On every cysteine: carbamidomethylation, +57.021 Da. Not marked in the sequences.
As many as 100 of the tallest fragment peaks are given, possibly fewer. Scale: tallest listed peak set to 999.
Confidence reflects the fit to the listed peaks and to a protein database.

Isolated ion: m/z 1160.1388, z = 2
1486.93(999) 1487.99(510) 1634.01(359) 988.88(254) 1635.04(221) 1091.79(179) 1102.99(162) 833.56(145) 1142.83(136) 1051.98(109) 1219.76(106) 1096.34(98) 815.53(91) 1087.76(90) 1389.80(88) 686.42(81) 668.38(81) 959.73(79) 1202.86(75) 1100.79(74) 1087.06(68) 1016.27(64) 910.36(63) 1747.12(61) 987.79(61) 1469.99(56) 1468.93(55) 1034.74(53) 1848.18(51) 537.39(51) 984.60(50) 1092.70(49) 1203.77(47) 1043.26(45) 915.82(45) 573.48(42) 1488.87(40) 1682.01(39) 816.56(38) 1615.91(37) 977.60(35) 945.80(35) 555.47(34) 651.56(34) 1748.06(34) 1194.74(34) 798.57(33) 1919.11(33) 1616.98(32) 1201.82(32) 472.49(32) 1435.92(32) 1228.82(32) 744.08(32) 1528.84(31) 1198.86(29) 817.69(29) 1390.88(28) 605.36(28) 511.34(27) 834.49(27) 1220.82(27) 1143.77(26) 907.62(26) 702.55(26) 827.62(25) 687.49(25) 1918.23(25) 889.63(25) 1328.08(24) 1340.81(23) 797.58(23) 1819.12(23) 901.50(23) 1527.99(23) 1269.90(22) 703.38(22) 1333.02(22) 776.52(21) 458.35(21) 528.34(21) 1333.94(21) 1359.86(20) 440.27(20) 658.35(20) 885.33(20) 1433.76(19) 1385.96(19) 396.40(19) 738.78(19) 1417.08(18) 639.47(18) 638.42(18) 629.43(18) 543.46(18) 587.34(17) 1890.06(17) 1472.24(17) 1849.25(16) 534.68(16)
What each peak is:
638.42	y6+
977.60	y9+ +PLE
1034.74	y10+ +G
1091.79	y11+ +G
1219.76	y12+ +Q
1389.80	y14+ +GI
1486.93	y15+ +P
744.08	y15++
1634.01	y16+ +F
1747.12	y17+ +I
1848.18	y18+ +T
988.88	y19++ +K
1102.99	y21++ +ID
472.49	b4+
573.48	b5+ +T
686.42	b6+ +I
833.56	b7+ +F
1100.79	b10+ +PGI
1228.82	b11+ +Q
1682.01	b16+
1819.12	b17+ +H
1918.23	b18+ +V
1051.98	b20++ +IA
1201.82	y12-H2O+
1468.93	y15-H2O+
1469.99	y15-NH3+
1615.91	y16-H2O+
555.47	b5-H2O+
668.38	b6-H2O+
815.53	b7-H2O+
687.49	b6+ iso1
834.49	b7+ iso1
1092.70	y11+ iso1
1220.82	y12+ iso1
1390.88	y14+ iso1
1487.99	y15+ iso1
1635.04	y16+ iso1
1748.06	y17+ iso1
1849.25	y18+ iso1
1919.11	b18+ iso1
Putative peptide: DIDKTIFPGIQGGPLEHVIAAK
Confidence: 99%
Modified residues: none
Calculated mass: 2318.2634 Da
Precursor error: -0.2 ppm
Backbone bonds with an ion: 15 of 21
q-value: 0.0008
From protein: Serine hydroxymethyltransferase (glyA, A6QIV7)
Location: 245-266

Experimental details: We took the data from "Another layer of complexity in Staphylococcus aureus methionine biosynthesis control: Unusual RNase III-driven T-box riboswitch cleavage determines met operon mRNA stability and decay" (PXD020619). The biological material was derived from Staphylococcus aureus subsp. aureus str. Newman. Sample conditions: strain: Newman; material: cells; medium: chemically defined medium without methionine; treatment: methionine addition after methionine deprivation; dose: 10 mM methionine. Peptides were generated by digestion with trypsin. MS2 resolution: low (0.5 m/z tolerance).